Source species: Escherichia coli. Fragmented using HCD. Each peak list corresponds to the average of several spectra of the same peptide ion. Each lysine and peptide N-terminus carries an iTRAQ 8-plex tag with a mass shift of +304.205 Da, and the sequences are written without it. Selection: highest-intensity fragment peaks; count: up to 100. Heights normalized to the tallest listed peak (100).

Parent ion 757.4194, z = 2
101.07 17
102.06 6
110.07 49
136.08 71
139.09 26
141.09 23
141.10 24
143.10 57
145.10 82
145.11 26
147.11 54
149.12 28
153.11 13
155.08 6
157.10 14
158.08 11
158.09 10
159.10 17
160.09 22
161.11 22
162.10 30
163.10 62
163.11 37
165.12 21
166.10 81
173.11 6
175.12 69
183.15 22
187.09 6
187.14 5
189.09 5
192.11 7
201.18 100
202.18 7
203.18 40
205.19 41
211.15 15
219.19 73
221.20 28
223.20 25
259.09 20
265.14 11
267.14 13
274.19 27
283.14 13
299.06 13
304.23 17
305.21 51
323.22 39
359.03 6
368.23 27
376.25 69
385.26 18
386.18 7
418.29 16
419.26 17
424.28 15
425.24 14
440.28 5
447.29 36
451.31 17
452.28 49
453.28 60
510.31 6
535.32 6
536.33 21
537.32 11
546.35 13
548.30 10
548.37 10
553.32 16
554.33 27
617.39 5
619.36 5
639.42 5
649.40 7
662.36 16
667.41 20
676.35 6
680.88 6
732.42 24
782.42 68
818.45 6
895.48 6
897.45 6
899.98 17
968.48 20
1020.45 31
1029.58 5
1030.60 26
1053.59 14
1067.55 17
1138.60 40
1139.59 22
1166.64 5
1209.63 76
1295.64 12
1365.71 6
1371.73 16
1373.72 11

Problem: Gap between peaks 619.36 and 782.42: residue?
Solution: A residue mass of 163.06, that of tyrosine (Y), matches the observed gap of 163.06.

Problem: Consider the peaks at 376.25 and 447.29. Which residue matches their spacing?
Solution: Observed difference: 71.04. Matching residue: alanine (A). Residue mass: 71.04.

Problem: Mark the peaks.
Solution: immonium Y = 136.08; y1 = 175.12; b1 = 376.25; y6 = 782.42; tag ion = 305.21; y10 = 1138.60; b2 = 447.29; y3-NH3 = 368.23; b5 = 732.42; y10 isotope = 1139.59; y8 = 968.48; y3 = 385.26; y9 = 1067.55; b3 = 546.35; y1-NH3 = 158.09; y7 = 897.45; b6 = 895.48; b4 = 617.39; y5 = 619.36

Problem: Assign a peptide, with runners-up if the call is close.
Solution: AAVADYYAPIR (prob. 99%)

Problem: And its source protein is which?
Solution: Formate dehydrogenase-O major subunit (fdoG, P32176), residues 266 to 276.

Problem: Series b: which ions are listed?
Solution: b1, b2, b3, b4, b5 and b6.